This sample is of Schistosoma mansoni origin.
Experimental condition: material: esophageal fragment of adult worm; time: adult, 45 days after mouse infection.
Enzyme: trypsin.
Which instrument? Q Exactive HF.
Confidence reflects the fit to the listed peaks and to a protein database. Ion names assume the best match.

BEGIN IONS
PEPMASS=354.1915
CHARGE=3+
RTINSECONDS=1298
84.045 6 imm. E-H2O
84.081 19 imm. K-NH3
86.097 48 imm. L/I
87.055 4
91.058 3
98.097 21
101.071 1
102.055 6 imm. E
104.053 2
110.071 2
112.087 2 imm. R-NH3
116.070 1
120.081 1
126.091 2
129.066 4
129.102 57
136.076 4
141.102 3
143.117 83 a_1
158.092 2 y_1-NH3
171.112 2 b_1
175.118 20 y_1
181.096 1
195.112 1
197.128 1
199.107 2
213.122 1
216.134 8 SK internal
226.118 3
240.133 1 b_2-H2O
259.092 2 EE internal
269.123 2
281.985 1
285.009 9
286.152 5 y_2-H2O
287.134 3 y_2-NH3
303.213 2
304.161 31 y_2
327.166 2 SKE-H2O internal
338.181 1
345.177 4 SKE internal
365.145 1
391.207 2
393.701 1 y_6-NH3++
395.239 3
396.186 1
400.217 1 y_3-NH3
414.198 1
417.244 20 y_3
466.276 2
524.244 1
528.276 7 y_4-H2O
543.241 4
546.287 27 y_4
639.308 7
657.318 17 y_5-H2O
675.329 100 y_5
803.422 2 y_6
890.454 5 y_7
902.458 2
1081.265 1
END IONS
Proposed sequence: [+57.0215]-LSKEEIER
Confidence: high, 90%
Monoisotopic mass: 1059.5560 Da; Cleavages seen: 7 of 7; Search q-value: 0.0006